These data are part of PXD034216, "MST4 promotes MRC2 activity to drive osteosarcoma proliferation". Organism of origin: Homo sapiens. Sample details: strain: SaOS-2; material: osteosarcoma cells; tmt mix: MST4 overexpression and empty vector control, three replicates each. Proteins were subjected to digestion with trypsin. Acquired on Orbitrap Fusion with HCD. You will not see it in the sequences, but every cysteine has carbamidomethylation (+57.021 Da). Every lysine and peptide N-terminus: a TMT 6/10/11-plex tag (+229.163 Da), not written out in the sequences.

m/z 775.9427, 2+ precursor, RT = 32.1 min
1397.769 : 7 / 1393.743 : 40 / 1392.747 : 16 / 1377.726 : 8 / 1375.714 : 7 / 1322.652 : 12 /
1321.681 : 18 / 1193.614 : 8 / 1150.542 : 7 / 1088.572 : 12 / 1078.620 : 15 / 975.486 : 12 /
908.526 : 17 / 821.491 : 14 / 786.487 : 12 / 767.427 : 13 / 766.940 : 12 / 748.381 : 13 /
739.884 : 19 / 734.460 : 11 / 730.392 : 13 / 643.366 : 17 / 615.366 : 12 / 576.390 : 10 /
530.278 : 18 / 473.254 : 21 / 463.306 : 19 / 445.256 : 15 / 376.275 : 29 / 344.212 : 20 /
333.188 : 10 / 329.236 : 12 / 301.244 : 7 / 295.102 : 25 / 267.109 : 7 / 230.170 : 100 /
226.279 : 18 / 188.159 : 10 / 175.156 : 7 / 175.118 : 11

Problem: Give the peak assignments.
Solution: 376.275 = y1 +K; 463.306 = y2 +S; 576.390 = y3 +L; 734.460 = y5 +GT; 821.491 = y6 +S; 908.526 = y7 +S; 1078.620 = y9 +GL; 344.212 = b1 +N; 473.254 = b2 +E; 530.278 = b3 +G; 643.366 = b4 +L; 730.392 = b5 +S; 975.486 = b8 +SGT; 1088.572 = b9 +L; 445.256 = a2; 615.366 = a4; 766.940 = precursor-H2O++; 767.427 = precursor-NH3++; 230.170 = tag ion

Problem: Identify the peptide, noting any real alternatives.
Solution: NEGLSSGTLSK - 99%

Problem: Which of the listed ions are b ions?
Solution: b1, b2, b3, b4, b5, b8 and b9.

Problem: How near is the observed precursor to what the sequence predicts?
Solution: Calculated m/z: 775.9431; error: -0.6 ppm.

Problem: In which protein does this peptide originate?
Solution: Triple functional domain protein (TRIO, O75962), residues 1836 to 1846.

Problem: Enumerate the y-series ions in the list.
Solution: y1, y2, y3, y5, y6, y7 and y9.